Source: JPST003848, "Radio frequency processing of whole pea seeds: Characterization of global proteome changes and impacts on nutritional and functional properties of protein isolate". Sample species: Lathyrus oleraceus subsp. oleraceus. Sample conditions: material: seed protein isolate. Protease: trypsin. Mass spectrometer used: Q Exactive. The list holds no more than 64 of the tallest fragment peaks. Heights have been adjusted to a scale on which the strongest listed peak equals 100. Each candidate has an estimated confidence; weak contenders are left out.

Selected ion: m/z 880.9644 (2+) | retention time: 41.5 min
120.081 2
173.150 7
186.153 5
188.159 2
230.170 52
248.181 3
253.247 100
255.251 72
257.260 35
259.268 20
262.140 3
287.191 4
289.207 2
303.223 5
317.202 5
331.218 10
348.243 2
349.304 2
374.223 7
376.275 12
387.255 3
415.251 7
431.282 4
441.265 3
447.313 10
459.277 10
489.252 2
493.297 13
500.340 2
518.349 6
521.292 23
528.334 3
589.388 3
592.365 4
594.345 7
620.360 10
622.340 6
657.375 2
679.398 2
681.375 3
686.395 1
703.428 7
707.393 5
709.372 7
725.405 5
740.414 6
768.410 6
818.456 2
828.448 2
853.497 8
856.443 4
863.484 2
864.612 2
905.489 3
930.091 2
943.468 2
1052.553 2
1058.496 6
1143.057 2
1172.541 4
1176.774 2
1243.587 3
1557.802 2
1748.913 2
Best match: [TMT6plex]-TQYSFSDNAAAK[TMT6plex] - 99%
Modifications: a TMT 6/10/11-plex tag on the N-terminus and a TMT 6/10/11-plex tag on K12 | Molecular formula: C72[13C]8H123N17[15N]2O25 | Calculated mass: 1759.9147 Da | Measured neutral mass: 1759.914 Da | Residues the ladder does not order: none
Annotation: 120.081 imm F; 230.170 whole tag; 303.223 a1; 331.218 b1; 376.275 y1; 431.282 a2; 441.265 b2-H2O; 447.313 y2; 459.277 b2; 500.340 y3-H2O; 518.349 y3; 589.388 y4; 594.345 a3; 622.340 b3; 681.375 a4; 703.428 y5; 709.372 b4; 818.456 y6; 828.448 a5; 856.443 b5; 905.489 y7; 943.468 b6; 1052.553 y8; 1058.496 b7; 1172.541 b8; 1243.587 b9